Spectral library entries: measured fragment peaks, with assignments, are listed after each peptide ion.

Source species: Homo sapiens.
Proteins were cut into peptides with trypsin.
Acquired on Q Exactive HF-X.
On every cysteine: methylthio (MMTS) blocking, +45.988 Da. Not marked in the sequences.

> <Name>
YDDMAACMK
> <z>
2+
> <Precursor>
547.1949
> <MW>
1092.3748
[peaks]
> (104.053,49) = immonium M
> (119.049,64)
> (129.102,56) = y1-H2O
> (130.086,41) = y1-NH3
> (136.076,999) = immonium Y
> (139.161,13)
> (147.044,20)
> (147.112,99) = y1
> (159.058,20)
> (167.052,27)
> (186.208,13)
> (187.086,21)
> (190.986,13)
> (198.470,16)
> (206.081,14)
> (207.112,42)
> (227.931,70)
> (227.958,28)
> (233.092,182)
> (247.076,22) = internal DM
> (251.102,163) = a2
> (260.143,16) = y2-H2O
> (278.154,82) = y2
> (279.097,105) = b2
> (290.131,64)
> (292.078,18) = internal AAC
> (318.113,52) = internal DMA
> (362.102,18) = internal DDM
> (389.149,41) = internal DMAA
> (394.123,114) = b3
> (423.124,18)
> (427.150,116) = y3
> (428.163,13)
> (433.139,21) = internal DDMA
> (435.974,14)
> (498.186,110) = y4
> (504.177,46)
> (514.489,13)
> (531.268,106)
> (538.146,25)
> (558.154,15)
> (569.224,118) = y5
> (653.173,25)
> (700.262,90) = y6
> (775.341,42)
> (815.291,162) = y7
> (930.315,152) = y8
Estimated confidence: 99%